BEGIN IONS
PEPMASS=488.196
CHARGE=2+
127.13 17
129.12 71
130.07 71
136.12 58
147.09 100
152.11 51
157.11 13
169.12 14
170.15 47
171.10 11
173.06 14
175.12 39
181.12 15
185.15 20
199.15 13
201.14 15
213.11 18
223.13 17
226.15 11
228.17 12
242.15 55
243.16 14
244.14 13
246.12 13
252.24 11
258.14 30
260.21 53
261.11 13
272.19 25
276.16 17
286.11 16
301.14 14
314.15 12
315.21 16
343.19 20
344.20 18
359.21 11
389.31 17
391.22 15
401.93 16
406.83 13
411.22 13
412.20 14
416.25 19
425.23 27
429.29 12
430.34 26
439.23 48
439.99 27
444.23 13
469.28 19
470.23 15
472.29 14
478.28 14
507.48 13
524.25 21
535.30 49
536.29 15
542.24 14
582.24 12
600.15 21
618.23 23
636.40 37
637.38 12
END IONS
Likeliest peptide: GS[Phospho]DTGSMLK (99%)
Elemental formula: C35H63N10O18PS; Backbone bonds with an ion: 6 of 8; Protein match: Ribosomal protein S6 kinase delta-1 (Rps6kc1, Q8BLK9); Observed mass: 974.377 Da; Order not shown by the fragments: G1-D3
Fragment annotation: 147.09 -> y1, 129.12 -> y1-H2O, 242.15 -> b3-H3PO4 or y2-H2O, 260.21 -> y2, 535.30 -> y5, 439.23 -> precursor-H3PO4^2, 636.40 -> y6, 618.23 -> b7-H3PO4, 343.19 -> b4-H3PO4, 127.13 -> b2-H3PO4, 391.22 -> y3, 536.29 -> y5 13C, 478.28 -> y4, 637.38 -> y6 13C

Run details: Sample organism: Mus musculus. Instrument | Orbitrap Fusion Lumos. Fragment tolerance: 0.5 m/z.